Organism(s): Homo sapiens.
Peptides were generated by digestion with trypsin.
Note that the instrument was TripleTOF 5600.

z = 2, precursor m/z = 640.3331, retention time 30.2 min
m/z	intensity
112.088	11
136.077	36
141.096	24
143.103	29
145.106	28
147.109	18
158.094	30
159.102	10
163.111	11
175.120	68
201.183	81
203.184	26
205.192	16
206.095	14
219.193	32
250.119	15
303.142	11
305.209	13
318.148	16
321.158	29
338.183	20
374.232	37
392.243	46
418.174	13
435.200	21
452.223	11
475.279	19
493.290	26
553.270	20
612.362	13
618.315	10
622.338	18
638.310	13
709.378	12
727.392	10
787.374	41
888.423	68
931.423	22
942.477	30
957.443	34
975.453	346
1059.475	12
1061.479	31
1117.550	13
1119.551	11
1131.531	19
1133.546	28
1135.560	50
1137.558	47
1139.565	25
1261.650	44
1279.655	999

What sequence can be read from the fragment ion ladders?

A neutral mass of 1278.652 Da follows from the precursor at m/z 640.3331 with charge 2+.

The y series goes from the C-terminus, and its starting value is water plus a proton (19.018):
y1 175.120: +156.102 = R
y2 338.183: +163.063 = Y
y3 452.223: +114.040 = N
y4 553.270: +101.047 = T
y6 787.374: +234.104 = tentatively A + Y, or F + S, or H + P, order unknown
y7 888.423: +101.049 = T
Subtracting the last y ion from MH+: 391.24 = S with the terminal +304.21

Take a proton (1.007) as the start and read the b series from the N-terminus:
b1 392.243: +391.236 = S with the terminal +304.21
b2 493.290: +101.047 = T
b4 727.392: +234.102 = tentatively A + Y, or F + S, or H + P, order unknown
b6 942.477: +215.085 = tentatively N + T, or Q + S, order unknown
What remains between the final b ion and the whole peptide (MH+, less water)? 319.17 = tentatively R + Y, order unknown

Together the steps give (+304.21)-ST[gap 234.102]TNYR, with each open stretch written as its mass.

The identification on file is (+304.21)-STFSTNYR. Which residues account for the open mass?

The gap of 234.102 is FS, calculated 234.100.
Its calculated mass is 1278.651 Da, and the precursor gives 1278.652.

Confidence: 0.99
Matched peaks: 112.088 immonium R-NH3 | 136.077 immonium Y | 158.094 y1-NH3 | 175.120 y1 | 305.209 whole tag | 321.158 y2-NH3 | 338.183 y2 | 392.243 b1 | 435.200 y3-NH3 | 452.223 y3 | 475.279 b2-H2O | 493.290 b2 | 553.270 y4 | 612.362 a3 | 709.378 b4-H2O | 727.392 b4 | 787.374 y6 | 888.423 y7 | 942.477 b6 | 1279.655 precursor